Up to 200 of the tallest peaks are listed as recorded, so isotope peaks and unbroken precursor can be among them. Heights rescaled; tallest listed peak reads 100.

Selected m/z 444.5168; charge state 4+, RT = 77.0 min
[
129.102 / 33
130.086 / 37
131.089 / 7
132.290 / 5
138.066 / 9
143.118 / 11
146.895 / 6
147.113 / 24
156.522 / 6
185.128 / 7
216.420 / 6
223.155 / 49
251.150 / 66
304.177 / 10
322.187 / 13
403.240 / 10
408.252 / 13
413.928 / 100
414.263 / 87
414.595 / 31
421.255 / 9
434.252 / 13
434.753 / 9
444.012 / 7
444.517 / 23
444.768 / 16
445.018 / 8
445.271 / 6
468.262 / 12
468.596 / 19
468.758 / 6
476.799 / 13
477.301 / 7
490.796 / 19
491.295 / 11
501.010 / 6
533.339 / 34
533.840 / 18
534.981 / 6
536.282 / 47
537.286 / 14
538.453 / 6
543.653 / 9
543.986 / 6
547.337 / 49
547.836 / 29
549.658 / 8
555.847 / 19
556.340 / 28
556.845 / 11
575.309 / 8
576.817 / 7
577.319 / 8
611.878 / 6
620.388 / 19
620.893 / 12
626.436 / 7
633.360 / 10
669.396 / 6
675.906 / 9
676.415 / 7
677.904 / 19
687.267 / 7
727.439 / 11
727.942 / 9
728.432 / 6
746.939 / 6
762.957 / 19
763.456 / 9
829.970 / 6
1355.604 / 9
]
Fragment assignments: 147.113 (y1 +K), 626.436 (y5), 620.388 (y10²⁺), 413.928 (y10³⁺), 677.904 (y11²⁺ +D), 727.439 (y12²⁺ +V), 762.957 (y13²⁺ +A), 251.150 (b2 +HL), 322.187 (b3 +A), 421.255 (b4 +V), 536.282 (b5 +D), 403.240 (b7²⁺ +IR), 575.309 (b10²⁺ +MVN), 468.262 (b12³⁺ +PR), 543.653 (b14³⁺ +LL), 129.102 (y1-H2O), 130.086 (y1-NH3), 611.878 (y10-NH3²⁺), 669.396 (y11-NH3²⁺), 304.177 (b3-H2O), 223.155 (a2), 444.517 (precursor⁴⁺), 185.128 (internal LA), 131.089 (y1-NH3 iso1), 414.263 (y10³⁺ iso1), 414.595 (y10³⁺ iso2), 444.768 (precursor⁴⁺ iso1), 445.018 (precursor⁴⁺ iso2), 445.271 (precursor⁴⁺ iso3), 468.596 (b12³⁺ iso1), 537.286 (b5 iso1), 543.986 (b14³⁺ iso1), 620.893 (y10²⁺ iso1), 727.942 (y12²⁺ iso1), 763.456 (y13²⁺ iso1)
Suggested sequence: HLAVDIRMVNPRLLK
Conf.: very strong, 99%
Mods: none | Elemental formula: C79H139N25O19S | Calculated monoisotopic mass: 1774.0400 Da | Explained intensity: 64% | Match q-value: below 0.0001 | From protein: Large ribosomal subunit protein uL6 (LOC113497792, A0A7E5VYY3) | Order not shown by the fragments: H1-L2, I6-R7, M8-N10, P11-R12

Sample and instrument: Species sampled: Trichoplusia ni. The sample: strain: High Five cells; material: purified recombinant human UBR4/KCMF1/CALM1 complex with copurified insect proteins; extract: HisTrap affinity and size-exclusion purification. Digestion protease: trypsin. Tandem mass spectra were obtained on Orbitrap Exploris 480 by means of HCD fragmentation.